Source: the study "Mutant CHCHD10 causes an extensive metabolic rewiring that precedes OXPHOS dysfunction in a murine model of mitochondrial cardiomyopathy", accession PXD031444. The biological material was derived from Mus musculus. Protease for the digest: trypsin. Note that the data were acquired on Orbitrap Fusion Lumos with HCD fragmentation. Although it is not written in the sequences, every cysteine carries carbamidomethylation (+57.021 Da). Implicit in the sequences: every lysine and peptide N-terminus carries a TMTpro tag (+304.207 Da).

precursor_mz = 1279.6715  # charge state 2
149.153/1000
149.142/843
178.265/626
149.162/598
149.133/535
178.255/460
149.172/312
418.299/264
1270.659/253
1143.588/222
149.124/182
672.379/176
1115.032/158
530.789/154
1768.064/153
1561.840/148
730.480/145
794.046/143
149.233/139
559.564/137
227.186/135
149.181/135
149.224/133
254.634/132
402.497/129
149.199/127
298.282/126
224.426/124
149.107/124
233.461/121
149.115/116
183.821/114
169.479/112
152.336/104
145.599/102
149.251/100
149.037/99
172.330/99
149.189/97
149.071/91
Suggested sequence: IQALQQQADDAEDRAQGLQR (prob. 60%)
Annotated peaks:
418.30 b1
672.38 y6
730.48 b4
1143.59 y10
1270.66 prec-H2O++